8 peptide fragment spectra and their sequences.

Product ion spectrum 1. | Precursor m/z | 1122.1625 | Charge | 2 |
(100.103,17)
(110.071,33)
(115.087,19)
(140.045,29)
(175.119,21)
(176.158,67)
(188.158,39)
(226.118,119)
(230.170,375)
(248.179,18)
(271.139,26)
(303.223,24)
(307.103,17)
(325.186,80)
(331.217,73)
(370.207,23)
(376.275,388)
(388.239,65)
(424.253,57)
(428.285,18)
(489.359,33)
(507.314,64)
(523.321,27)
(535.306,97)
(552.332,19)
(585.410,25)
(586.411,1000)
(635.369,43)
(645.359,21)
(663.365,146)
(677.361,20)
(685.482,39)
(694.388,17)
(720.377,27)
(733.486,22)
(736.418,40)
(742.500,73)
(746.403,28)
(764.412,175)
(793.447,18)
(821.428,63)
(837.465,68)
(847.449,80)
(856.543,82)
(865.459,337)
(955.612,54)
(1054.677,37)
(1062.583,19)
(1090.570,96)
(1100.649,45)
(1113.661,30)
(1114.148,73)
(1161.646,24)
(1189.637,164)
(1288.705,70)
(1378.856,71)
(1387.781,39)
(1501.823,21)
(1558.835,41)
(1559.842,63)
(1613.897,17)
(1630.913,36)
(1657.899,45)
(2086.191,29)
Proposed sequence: [TMT6plex]-TGFQTTPQVVVNGVPLK[TMT6plex]
Conf.: secure
Error: +0.6 ppm
Share of listed intensity explained: 86%
Cleavages seen: 15 of 16
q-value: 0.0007
Observed mass: 2242.310 Da
Fragment matches:
(100.103,17) (none)
(110.071,33) (none)
(115.087,19) (none)
(140.045,29) (none)
(175.119,21) (none)
(176.158,67) (none)
(188.158,39) (none)
(226.118,119) (internal-PQ)
(230.170,375) (tag ion)
(248.179,18) (none)
(271.139,26) (internal-VNG)
(303.223,24) (a1+)
(307.103,17) (none)
(325.186,80) (internal-PQV)
(331.217,73) (b1+)
(370.207,23) (internal-VVNG)
(376.275,388) (y1+)
(388.239,65) (b2+)
(424.253,57) (internal-PQVV)
(428.285,18) (none)
(489.359,33) (y2+)
(507.314,64) (a3+)
(523.321,27) (internal-PQVVV)
(535.306,97) (b3+)
(552.332,19) (none)
(585.410,25) (none)
(586.411,1000) (y3+)
(635.369,43) (a4+)
(645.359,21) (b4-H2O+)
(663.365,146) (b4+)
(677.361,20) (none)
(685.482,39) (y4+)
(694.388,17) (none)
(720.377,27) (none)
(733.486,22) (none)
(736.418,40) (a5+)
(742.500,73) (y5+)
(746.403,28) (b5-H2O+)
(764.412,175) (b5+)
(793.447,18) (none)
(821.428,63) (none)
(837.465,68) (a6+)
(847.449,80) (b6-H2O+)
(856.543,82) (y6+)
(865.459,337) (b6+)
(955.612,54) (y7+)
(1054.677,37) (y8+)
(1062.583,19) (a8+)
(1090.570,96) (b8+)
(1100.649,45) (none)
(1113.661,30) (none)
(1114.148,73) (none)
(1161.646,24) (a9+)
(1189.637,164) (b9+)
(1288.705,70) (b10+)
(1378.856,71) (y11+)
(1387.781,39) (b11+)
(1501.823,21) (b12+)
(1558.835,41) (b13+)
(1559.842,63) (b13+ 13C)
(1613.897,17) (none)
(1630.913,36) (none)
(1657.899,45) (b14+)
(2086.191,29) (none)

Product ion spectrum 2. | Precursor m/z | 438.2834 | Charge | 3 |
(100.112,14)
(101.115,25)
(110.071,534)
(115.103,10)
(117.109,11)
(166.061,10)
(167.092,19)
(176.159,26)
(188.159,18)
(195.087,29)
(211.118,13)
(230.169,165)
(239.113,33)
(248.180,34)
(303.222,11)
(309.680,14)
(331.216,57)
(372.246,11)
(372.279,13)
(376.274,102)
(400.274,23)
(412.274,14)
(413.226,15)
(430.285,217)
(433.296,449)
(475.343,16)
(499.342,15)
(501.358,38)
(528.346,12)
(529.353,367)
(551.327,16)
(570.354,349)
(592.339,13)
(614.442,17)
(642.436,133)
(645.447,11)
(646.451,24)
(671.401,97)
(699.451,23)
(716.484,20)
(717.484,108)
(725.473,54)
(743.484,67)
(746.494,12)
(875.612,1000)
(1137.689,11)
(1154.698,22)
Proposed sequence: [TMT6plex]-TVVITHGK[TMT6plex]
Conf.: secure
Error: +0.3 ppm
Share of listed intensity explained: 64%
Cleavages seen: 7 of 7
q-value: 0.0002
Observed mass: 1311.828 Da
Fragment matches:
(100.112,14) (none)
(101.115,25) (none)
(110.071,534) (Imm-H)
(115.103,10) (none)
(117.109,11) (none)
(166.061,10) (none)
(167.092,19) (internal-HG-CO)
(176.159,26) (none)
(188.159,18) (none)
(195.087,29) (internal-HG)
(211.118,13) (internal-TH-CO)
(230.169,165) (tag ion)
(239.113,33) (internal-TH)
(248.180,34) (none)
(303.222,11) (a1+)
(309.680,14) (none)
(331.216,57) (b1+)
(372.246,11) (none)
(372.279,13) (none)
(376.274,102) (y1+)
(400.274,23) (none)
(412.274,14) (b2-H2O+)
(413.226,15) (none)
(430.285,217) (b2+)
(433.296,449) (y2+)
(475.343,16) (none)
(499.342,15) (none)
(501.358,38) (a3+)
(528.346,12) (none)
(529.353,367) (b3+)
(551.327,16) (none)
(570.354,349) (y3+)
(592.339,13) (none)
(614.442,17) (a4+)
(642.436,133) (b4+)
(645.447,11) (none)
(646.451,24) (none)
(671.401,97) (y4+)
(699.451,23) (none)
(716.484,20) (none)
(717.484,108) (none)
(725.473,54) (b5-H2O+)
(743.484,67) (b5+)
(746.494,12) (none)
(875.612,1000) (none)
(1137.689,11) (none)
(1154.698,22) (none)

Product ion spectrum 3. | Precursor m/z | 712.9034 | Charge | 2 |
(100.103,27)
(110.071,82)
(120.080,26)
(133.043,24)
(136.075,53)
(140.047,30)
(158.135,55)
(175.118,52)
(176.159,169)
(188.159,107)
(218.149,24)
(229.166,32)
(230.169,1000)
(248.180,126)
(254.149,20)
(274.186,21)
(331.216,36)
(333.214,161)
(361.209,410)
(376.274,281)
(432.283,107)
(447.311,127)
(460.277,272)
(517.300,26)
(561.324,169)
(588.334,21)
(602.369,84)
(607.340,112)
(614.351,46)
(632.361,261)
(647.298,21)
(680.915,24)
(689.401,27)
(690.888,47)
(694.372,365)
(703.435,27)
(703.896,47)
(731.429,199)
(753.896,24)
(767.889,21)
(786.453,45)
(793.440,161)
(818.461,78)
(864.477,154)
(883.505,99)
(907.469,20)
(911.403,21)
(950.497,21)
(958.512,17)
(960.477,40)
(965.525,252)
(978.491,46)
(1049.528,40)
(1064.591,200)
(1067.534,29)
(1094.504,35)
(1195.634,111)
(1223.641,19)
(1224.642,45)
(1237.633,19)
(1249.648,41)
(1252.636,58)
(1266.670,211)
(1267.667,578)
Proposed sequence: [TMT6plex]-MVTAVSC[Carbamidomethyl]AK[TMT6plex]
Conf.: secure
Error: -0.7 ppm
Share of listed intensity explained: 65%
Cleavages seen: 8 of 8
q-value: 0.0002
Observed mass: 1423.792 Da
Fragment matches:
(100.103,27) (none)
(110.071,82) (none)
(120.080,26) (none)
(133.043,24) (Imm-C(cam))
(136.075,53) (none)
(140.047,30) (none)
(158.135,55) (none)
(175.118,52) (none)
(176.159,169) (none)
(188.159,107) (none)
(218.149,24) (none)
(229.166,32) (none)
(230.169,1000) (tag ion)
(248.180,126) (none)
(254.149,20) (none)
(274.186,21) (none)
(331.216,36) (none)
(333.214,161) (a1+)
(361.209,410) (b1+)
(376.274,281) (y1+)
(432.283,107) (a2+)
(447.311,127) (y2+)
(460.277,272) (b2+)
(517.300,26) (none)
(561.324,169) (b3+)
(588.334,21) (none)
(602.369,84) (none)
(607.340,112) (y3+)
(614.351,46) (b4-H2O+)
(632.361,261) (b4+)
(647.298,21) (none)
(680.915,24) (none)
(689.401,27) (none)
(690.888,47) (none)
(694.372,365) (y4+)
(703.435,27) (a5+)
(703.896,47) (prec-H2O++)
(731.429,199) (b5+)
(753.896,24) (none)
(767.889,21) (none)
(786.453,45) (none)
(793.440,161) (y5+)
(818.461,78) (b6+)
(864.477,154) (y6+)
(883.505,99) (none)
(907.469,20) (none)
(911.403,21) (none)
(950.497,21) (a7+)
(958.512,17) (none)
(960.477,40) (b7-H2O+)
(965.525,252) (y7+)
(978.491,46) (b7+)
(1049.528,40) (b8+)
(1064.591,200) (y8+)
(1067.534,29) (none)
(1094.504,35) (none)
(1195.634,111) (none)
(1223.641,19) (none)
(1224.642,45) (none)
(1237.633,19) (none)
(1249.648,41) (none)
(1252.636,58) (none)
(1266.670,211) (none)
(1267.667,578) (none)

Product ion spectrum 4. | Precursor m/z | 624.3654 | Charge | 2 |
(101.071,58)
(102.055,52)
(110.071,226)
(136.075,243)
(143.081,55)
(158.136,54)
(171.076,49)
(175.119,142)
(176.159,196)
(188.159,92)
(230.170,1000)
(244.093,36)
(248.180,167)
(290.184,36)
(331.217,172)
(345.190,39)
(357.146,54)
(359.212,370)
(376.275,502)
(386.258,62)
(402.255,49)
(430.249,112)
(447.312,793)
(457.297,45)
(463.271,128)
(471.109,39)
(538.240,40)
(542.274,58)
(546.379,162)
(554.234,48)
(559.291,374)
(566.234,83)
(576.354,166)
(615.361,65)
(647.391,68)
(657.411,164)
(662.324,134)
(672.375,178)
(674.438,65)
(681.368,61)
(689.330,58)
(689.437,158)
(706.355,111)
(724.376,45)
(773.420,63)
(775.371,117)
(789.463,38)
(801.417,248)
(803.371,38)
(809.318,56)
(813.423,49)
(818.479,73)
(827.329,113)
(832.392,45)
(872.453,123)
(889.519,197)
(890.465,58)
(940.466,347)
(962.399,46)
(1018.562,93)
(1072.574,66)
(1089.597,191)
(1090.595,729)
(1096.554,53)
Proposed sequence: [TMT6plex]-EAELEAK[TMT6plex]
Conf.: secure
Error: -1.0 ppm
Share of listed intensity explained: 49%
Cleavages seen: 6 of 6
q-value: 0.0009
Observed mass: 1246.716 Da
Fragment matches:
(101.071,58) (none)
(102.055,52) (Imm-E)
(110.071,226) (none)
(136.075,243) (none)
(143.081,55) (none)
(158.136,54) (none)
(171.076,49) (none)
(175.119,142) (none)
(176.159,196) (none)
(188.159,92) (none)
(230.170,1000) (tag ion)
(244.093,36) (none)
(248.180,167) (none)
(290.184,36) (none)
(331.217,172) (a1+)
(345.190,39) (none)
(357.146,54) (none)
(359.212,370) (b1+)
(376.275,502) (y1+)
(386.258,62) (none)
(402.255,49) (a2+)
(430.249,112) (b2+)
(447.312,793) (y2+)
(457.297,45) (none)
(463.271,128) (none)
(471.109,39) (none)
(538.240,40) (none)
(542.274,58) (none)
(546.379,162) (none)
(554.234,48) (none)
(559.291,374) (b3+)
(566.234,83) (none)
(576.354,166) (y3+)
(615.361,65) (prec-H2O++)
(647.391,68) (none)
(657.411,164) (none)
(662.324,134) (none)
(672.375,178) (b4+)
(674.438,65) (none)
(681.368,61) (none)
(689.330,58) (none)
(689.437,158) (y4+)
(706.355,111) (none)
(724.376,45) (none)
(773.420,63) (a5+)
(775.371,117) (none)
(789.463,38) (none)
(801.417,248) (b5+)
(803.371,38) (none)
(809.318,56) (none)
(813.423,49) (none)
(818.479,73) (y5+)
(827.329,113) (none)
(832.392,45) (none)
(872.453,123) (b6+)
(889.519,197) (y6+)
(890.465,58) (none)
(940.466,347) (none)
(962.399,46) (none)
(1018.562,93) (none)
(1072.574,66) (none)
(1089.597,191) (none)
(1090.595,729) (none)
(1096.554,53) (none)

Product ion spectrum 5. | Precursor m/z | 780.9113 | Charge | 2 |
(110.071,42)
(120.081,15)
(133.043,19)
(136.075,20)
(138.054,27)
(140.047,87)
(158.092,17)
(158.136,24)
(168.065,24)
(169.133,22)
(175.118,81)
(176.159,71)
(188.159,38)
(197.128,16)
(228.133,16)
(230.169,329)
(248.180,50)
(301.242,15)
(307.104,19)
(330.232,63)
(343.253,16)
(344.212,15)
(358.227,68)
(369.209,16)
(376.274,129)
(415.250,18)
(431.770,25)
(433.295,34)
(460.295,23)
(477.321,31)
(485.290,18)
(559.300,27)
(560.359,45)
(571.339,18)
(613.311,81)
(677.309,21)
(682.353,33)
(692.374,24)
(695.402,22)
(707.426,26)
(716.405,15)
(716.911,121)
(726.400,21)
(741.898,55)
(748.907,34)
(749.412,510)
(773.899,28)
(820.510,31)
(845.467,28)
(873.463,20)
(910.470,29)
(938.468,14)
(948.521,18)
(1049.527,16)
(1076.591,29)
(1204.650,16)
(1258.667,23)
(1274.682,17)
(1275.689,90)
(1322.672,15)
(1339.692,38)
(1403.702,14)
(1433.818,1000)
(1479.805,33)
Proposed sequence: [TMT6plex]-QGM[Oxidation]DLFM[Oxidation]TK[TMT6plex]
Conf.: probable
Error: -0.8 ppm
Share of listed intensity explained: 24%
Cleavages seen: 5 of 8
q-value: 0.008
Observed mass: 1559.808 Da
Fragment matches:
(110.071,42) (none)
(120.081,15) (Imm-F)
(133.043,19) (none)
(136.075,20) (none)
(138.054,27) (none)
(140.047,87) (none)
(158.092,17) (none)
(158.136,24) (none)
(168.065,24) (none)
(169.133,22) (none)
(175.118,81) (none)
(176.159,71) (none)
(188.159,38) (none)
(197.128,16) (none)
(228.133,16) (none)
(230.169,329) (tag ion)
(248.180,50) (none)
(301.242,15) (none)
(307.104,19) (none)
(330.232,63) (a1+)
(343.253,16) (none)
(344.212,15) (none)
(358.227,68) (b1+)
(369.209,16) (none)
(376.274,129) (y1+)
(415.250,18) (b2+)
(431.770,25) (none)
(433.295,34) (none)
(460.295,23) (y2-NH3+)
(477.321,31) (y2+)
(485.290,18) (none)
(559.300,27) (none)
(560.359,45) (y3-CH4SO+)
(571.339,18) (none)
(613.311,81) (b4-CH4SO+)
(677.309,21) (b4+)
(682.353,33) (none)
(692.374,24) (none)
(695.402,22) (none)
(707.426,26) (y4-CH4SO+)
(716.405,15) (none)
(716.911,121) (none)
(726.400,21) (b5-CH4SO+)
(741.898,55) (none)
(748.907,34) (prec-CH4SO++)
(749.412,510) (none)
(773.899,28) (none)
(820.510,31) (y5-CH4SO+)
(845.467,28) (none)
(873.463,20) (b6-CH4SO+)
(910.470,29) (none)
(938.468,14) (none)
(948.521,18) (none)
(1049.527,16) (none)
(1076.591,29) (none)
(1204.650,16) (none)
(1258.667,23) (none)
(1274.682,17) (none)
(1275.689,90) (none)
(1322.672,15) (none)
(1339.692,38) (none)
(1403.702,14) (none)
(1433.818,1000) (none)
(1479.805,33) (none)

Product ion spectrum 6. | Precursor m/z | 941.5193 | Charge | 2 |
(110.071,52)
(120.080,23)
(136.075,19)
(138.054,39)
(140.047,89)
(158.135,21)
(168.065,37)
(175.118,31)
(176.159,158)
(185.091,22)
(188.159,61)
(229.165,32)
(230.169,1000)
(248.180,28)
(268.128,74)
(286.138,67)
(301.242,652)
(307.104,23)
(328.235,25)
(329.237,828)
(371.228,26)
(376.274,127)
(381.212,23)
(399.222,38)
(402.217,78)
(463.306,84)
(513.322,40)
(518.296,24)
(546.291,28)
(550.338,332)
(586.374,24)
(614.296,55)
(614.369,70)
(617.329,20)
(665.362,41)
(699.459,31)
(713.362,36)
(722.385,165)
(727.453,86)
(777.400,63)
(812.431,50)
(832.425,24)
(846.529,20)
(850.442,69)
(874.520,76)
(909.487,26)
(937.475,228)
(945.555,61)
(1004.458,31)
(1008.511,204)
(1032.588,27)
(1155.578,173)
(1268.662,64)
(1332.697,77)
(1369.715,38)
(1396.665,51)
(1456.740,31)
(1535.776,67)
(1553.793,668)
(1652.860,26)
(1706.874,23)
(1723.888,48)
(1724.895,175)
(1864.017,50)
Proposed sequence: [TMT6plex]-VPSTLFASQGDSSK[TMT6plex]
Conf.: secure
Error: -0.5 ppm
Share of listed intensity explained: 81%
Cleavages seen: 13 of 13
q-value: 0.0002
Observed mass: 1881.024 Da
Fragment matches:
(110.071,52) (none)
(120.080,23) (Imm-F)
(136.075,19) (none)
(138.054,39) (none)
(140.047,89) (none)
(158.135,21) (none)
(168.065,37) (none)
(175.118,31) (none)
(176.159,158) (none)
(185.091,22) (internal-PS)
(188.159,61) (none)
(229.165,32) (none)
(230.169,1000) (tag ion)
(248.180,28) (none)
(268.128,74) (internal-PST-H2O)
(286.138,67) (internal-PST)
(301.242,652) (a1+)
(307.104,23) (none)
(328.235,25) (none)
(329.237,828) (b1+)
(371.228,26) (none)
(376.274,127) (y1+)
(381.212,23) (none)
(399.222,38) (internal-PSTL)
(402.217,78) (none)
(463.306,84) (y2+)
(513.322,40) (b3+)
(518.296,24) (none)
(546.291,28) (internal-PSTLF)
(550.338,332) (y3+)
(586.374,24) (a4+)
(614.296,55) (none)
(614.369,70) (b4+)
(617.329,20) (internal-PSTLFA)
(665.362,41) (y4+)
(699.459,31) (a5+)
(713.362,36) (none)
(722.385,165) (y5+)
(727.453,86) (b5+)
(777.400,63) (y13++)
(812.431,50) (none)
(832.425,24) (y6-H2O+)
(846.529,20) (a6+)
(850.442,69) (y6+)
(874.520,76) (b6+)
(909.487,26) (none)
(937.475,228) (y7+)
(945.555,61) (b7+)
(1004.458,31) (none)
(1008.511,204) (y8+)
(1032.588,27) (b8+)
(1155.578,173) (y9+)
(1268.662,64) (y10+)
(1332.697,77) (b11+)
(1369.715,38) (y11+)
(1396.665,51) (none)
(1456.740,31) (y12+)
(1535.776,67) (y13-H2O+)
(1553.793,668) (y13+)
(1652.860,26) (none)
(1706.874,23) (none)
(1723.888,48) (none)
(1724.895,175) (none)
(1864.017,50) (none)

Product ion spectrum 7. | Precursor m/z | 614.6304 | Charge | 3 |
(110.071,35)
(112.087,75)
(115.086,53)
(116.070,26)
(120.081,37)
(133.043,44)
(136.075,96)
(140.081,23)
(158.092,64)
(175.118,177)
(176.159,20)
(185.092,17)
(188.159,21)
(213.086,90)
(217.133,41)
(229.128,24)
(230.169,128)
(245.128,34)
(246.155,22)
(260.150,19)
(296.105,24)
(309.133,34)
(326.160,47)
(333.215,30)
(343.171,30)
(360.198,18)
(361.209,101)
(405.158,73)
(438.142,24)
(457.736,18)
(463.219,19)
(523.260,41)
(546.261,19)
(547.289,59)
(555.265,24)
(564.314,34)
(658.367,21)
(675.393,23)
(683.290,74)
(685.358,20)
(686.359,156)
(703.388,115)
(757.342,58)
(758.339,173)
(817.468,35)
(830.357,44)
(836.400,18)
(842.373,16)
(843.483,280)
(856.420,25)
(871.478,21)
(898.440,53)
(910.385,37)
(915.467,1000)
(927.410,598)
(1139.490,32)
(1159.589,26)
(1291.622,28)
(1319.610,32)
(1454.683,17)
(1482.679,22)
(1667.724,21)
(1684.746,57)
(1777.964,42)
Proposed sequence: [TMT6plex]-MWRPDPFC[Carbamidomethyl]YNAR
Conf.: secure
Error: -0.6 ppm
Share of listed intensity explained: 75%
Cleavages seen: 10 of 11
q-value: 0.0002
Observed mass: 1840.869 Da
Fragment matches:
(110.071,35) (none)
(112.087,75) (Imm-R-NH3)
(115.086,53) (none)
(116.070,26) (none)
(120.081,37) (Imm-F)
(133.043,44) (Imm-C(cam))
(136.075,96) (Imm-Y)
(140.081,23) (none)
(158.092,64) (y1-NH3+)
(175.118,177) (y1+)
(176.159,20) (none)
(185.092,17) (internal-PD-CO)
(188.159,21) (none)
(213.086,90) (internal-PD)
(217.133,41) (internal-PF-CO)
(229.128,24) (y2-NH3+)
(230.169,128) (tag ion)
(245.128,34) (internal-PF)
(246.155,22) (y2+)
(260.150,19) (none)
(296.105,24) (none)
(309.133,34) (none)
(326.160,47) (none)
(333.215,30) (a1+)
(343.171,30) (y3-NH3+)
(360.198,18) (y3+)
(361.209,101) (b1+)
(405.158,73) (internal-PFC[Carbamidomethyl])
(438.142,24) (internal-C[Carbamidomethyl]YN)
(457.736,18) (none)
(463.219,19) (none)
(523.260,41) (y4+)
(546.261,19) (none)
(547.289,59) (b2+)
(555.265,24) (internal-WRPD)
(564.314,34) (none)
(658.367,21) (none)
(675.393,23) (a3+)
(683.290,74) (y5+)
(685.358,20) (none)
(686.359,156) (b3-NH3+)
(703.388,115) (b3+)
(757.342,58) (none)
(758.339,173) (none)
(817.468,35) (none)
(830.357,44) (y6+)
(836.400,18) (none)
(842.373,16) (none)
(843.483,280) (none)
(856.420,25) (none)
(871.478,21) (none)
(898.440,53) (b5-NH3+)
(910.385,37) (y7-NH3+)
(915.467,1000) (b5+)
(927.410,598) (y7+)
(1139.490,32) (y9+)
(1159.589,26) (b7+)
(1291.622,28) (a8+)
(1319.610,32) (b8+)
(1454.683,17) (a9+)
(1482.679,22) (b9+)
(1667.724,21) (none)
(1684.746,57) (none)
(1777.964,42) (none)

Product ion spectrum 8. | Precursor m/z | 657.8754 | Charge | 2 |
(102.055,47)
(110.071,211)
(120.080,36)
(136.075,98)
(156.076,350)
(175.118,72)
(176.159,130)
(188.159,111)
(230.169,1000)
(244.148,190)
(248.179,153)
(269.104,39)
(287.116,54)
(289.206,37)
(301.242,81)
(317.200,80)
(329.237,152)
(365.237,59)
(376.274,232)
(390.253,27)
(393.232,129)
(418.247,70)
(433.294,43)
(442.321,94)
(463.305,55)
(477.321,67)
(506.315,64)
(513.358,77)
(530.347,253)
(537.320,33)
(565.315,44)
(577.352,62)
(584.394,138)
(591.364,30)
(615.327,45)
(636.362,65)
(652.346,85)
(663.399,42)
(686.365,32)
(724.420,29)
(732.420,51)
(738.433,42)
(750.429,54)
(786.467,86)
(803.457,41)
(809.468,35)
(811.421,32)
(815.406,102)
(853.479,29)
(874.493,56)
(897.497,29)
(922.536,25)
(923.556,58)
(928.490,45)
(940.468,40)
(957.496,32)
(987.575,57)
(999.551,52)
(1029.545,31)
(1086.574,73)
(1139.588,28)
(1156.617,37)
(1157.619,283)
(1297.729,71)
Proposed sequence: [TMT6plex]-STFSWTK[TMT6plex]
Conf.: probable
Error: -1.7 ppm
Share of listed intensity explained: 31%
Cleavages seen: 6 of 6
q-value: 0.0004
Observed mass: 1313.736 Da
Fragment matches:
(102.055,47) (none)
(110.071,211) (none)
(120.080,36) (Imm-F)
(136.075,98) (none)
(156.076,350) (none)
(175.118,72) (none)
(176.159,130) (none)
(188.159,111) (none)
(230.169,1000) (tag ion)
(244.148,190) (none)
(248.179,153) (none)
(269.104,39) (none)
(287.116,54) (none)
(289.206,37) (a1+)
(301.242,81) (none)
(317.200,80) (b1+)
(329.237,152) (none)
(365.237,59) (none)
(376.274,232) (y1+)
(390.253,27) (a2+)
(393.232,129) (none)
(418.247,70) (b2+)
(433.294,43) (none)
(442.321,94) (none)
(463.305,55) (none)
(477.321,67) (y2+)
(506.315,64) (none)
(513.358,77) (none)
(530.347,253) (none)
(537.320,33) (a3+)
(565.315,44) (b3+)
(577.352,62) (none)
(584.394,138) (none)
(591.364,30) (none)
(615.327,45) (none)
(636.362,65) (none)
(652.346,85) (b4+)
(663.399,42) (y3+)
(686.365,32) (none)
(724.420,29) (none)
(732.420,51) (y4-H2O+)
(738.433,42) (none)
(750.429,54) (y4+)
(786.467,86) (none)
(803.457,41) (none)
(809.468,35) (none)
(811.421,32) (none)
(815.406,102) (none)
(853.479,29) (none)
(874.493,56) (none)
(897.497,29) (y5+)
(922.536,25) (none)
(923.556,58) (none)
(928.490,45) (none)
(940.468,40) (none)
(957.496,32) (none)
(987.575,57) (none)
(999.551,52) (none)
(1029.545,31) (none)
(1086.574,73) (none)
(1139.588,28) (none)
(1156.617,37) (none)
(1157.619,283) (none)
(1297.729,71) (none)

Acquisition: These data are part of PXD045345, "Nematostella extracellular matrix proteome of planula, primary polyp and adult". Species: Nematostella vectensis. The study defines the extracellular matrix proteome (matrisome) of the sea anemone Nematostella vectensis and how it changes across life stages. Decellularized mesoglea from planula larvae (3 dpf), primary polyps (10 dpf) and adults was analysed in biological triplicates by TMT9plex quantitative proteomics with high pH fractionation. Protease: trypsin. The instrument was Q Exactive.